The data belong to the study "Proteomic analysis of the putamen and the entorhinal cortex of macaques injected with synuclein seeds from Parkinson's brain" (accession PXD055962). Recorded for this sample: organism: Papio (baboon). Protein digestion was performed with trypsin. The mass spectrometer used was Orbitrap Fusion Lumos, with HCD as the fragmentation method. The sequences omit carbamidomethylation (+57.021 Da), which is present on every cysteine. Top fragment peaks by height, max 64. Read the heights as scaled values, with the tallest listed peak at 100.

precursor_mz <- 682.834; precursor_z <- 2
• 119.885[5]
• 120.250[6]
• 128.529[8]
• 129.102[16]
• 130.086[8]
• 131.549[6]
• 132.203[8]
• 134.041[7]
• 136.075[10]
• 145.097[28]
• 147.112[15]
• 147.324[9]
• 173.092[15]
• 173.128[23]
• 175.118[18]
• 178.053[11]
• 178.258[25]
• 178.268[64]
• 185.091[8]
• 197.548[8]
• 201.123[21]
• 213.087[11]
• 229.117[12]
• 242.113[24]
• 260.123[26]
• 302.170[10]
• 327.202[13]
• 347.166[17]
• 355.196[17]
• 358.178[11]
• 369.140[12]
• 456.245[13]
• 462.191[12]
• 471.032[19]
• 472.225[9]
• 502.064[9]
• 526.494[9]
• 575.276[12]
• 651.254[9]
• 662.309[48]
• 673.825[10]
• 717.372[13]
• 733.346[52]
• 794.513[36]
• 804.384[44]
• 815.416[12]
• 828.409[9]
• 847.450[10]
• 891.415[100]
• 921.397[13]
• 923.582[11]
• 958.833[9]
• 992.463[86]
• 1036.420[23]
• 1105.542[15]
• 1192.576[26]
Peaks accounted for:
* 175.118 = y1 +R
* 347.166 = y3 +GN[Deamidated]
* 462.191 = y4 +D
* 575.276 = y5 +I
* 662.309 = y6 +S
* 733.346 = y7 +A
* 804.384 = y8 +A
* 891.415 = y9 +S
* 992.463 = y10 +T
* 1105.542 = y11 +L
* 1192.576 = y12 +S
* 173.092 = b2 +TA
* 260.123 = b3 +S
* 242.113 = b3-H2O
* 355.196 = b4-H2O
* 456.245 = b5-H2O
* 145.097 = a2
* 673.825 = p-H2O^2+
* 173.128 = internal SL-CO
* 201.123 = internal SL
* 229.117 = internal ID
* 302.170 = internal SLT
Proposed peptide: TASLTSAASIDGN[Deamidated]R (very strong)
PTMs: deamidation on N13
Elemental formula: C54H93N17O24
Calculated monoisotopic mass: 1363.6579 Da
Matched intensity: 58%
Backbone bonds with an ion: 11 of 13
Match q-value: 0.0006
Protein match: Protein NDRG2 (NDRG2, A0A096NNN1)
Observed mass: 1363.653 Da
Order not shown by the fragments: T1-A2, G12-N13